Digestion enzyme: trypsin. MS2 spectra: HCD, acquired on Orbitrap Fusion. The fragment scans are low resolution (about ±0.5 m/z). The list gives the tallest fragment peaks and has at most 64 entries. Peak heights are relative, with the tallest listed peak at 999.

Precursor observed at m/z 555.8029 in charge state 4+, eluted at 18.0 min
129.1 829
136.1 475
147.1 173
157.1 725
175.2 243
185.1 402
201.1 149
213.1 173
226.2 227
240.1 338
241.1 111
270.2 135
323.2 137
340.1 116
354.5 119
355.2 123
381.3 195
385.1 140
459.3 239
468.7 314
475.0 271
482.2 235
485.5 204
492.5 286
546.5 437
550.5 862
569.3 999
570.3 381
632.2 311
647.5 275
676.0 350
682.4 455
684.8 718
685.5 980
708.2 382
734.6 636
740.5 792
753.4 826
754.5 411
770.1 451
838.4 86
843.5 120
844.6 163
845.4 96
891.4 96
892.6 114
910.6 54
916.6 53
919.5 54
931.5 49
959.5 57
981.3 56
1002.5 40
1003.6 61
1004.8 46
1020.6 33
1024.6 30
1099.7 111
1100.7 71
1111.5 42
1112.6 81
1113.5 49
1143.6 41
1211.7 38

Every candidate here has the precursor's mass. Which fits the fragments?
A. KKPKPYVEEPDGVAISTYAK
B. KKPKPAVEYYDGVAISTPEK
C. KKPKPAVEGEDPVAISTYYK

Answer A: KKPKPYVEEPDGVAISTYAK.

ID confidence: 0.99
Annotated peaks:
569.3  y5
550.5  b9++
129.1  y1-H2O or b2++
753.4  y7
684.8  b12++
734.6  b13++
136.1  imm(Y)
682.4  y6
770.1  b14++
754.5  y7 iso1
570.3  y5 iso1
676.0  b12-H2O++
647.5  b11-H2O++
482.2  y4
381.3  y3
147.1  y1
201.1  y2-NH3
354.5  b3
892.6  y9-NH3
1099.7  b9
891.4  y9-H2O
1100.7  b9 iso1
1024.6  y10